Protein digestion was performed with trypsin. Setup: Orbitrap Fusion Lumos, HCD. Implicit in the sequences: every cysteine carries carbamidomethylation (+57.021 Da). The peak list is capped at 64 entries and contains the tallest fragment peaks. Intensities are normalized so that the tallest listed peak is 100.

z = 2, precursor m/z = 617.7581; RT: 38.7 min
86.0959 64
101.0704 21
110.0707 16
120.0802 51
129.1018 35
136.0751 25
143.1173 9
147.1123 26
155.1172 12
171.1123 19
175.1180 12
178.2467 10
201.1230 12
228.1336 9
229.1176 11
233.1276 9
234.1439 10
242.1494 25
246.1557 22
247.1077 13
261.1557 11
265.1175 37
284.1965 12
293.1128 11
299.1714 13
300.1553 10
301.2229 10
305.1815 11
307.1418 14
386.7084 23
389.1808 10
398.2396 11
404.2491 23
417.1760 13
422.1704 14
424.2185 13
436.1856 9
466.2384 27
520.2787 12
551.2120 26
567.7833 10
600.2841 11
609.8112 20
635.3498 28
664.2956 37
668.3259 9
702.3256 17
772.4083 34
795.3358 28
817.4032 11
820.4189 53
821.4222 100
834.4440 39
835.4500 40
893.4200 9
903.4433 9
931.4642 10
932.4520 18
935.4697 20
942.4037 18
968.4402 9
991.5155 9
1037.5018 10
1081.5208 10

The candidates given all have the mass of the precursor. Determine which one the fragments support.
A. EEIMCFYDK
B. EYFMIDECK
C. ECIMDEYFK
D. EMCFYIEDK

EYFMIDECK, option B.

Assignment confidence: high
Assigned peaks: 147.1123 [y1], 307.1418 [y2], 436.1856 [y3], 551.2120 [y4], 664.2956 [y5], 795.3358 [y6], 942.4037 [y7], 293.1128 [b2], 129.1018 [y1-H2O], 422.1704 [b3-H2O], 265.1175 [a2], 86.0959 [imm(L/I)], 120.0802 [imm(F)], 136.0751 [imm(Y)]
Likely interfering peptide: ADIYHFIEAR [z=2] - 175.1180 [y1], 246.1557 [y2], 300.1553 [b3], 635.3498 [y5], 772.4083 [y6], 935.4697 [y7]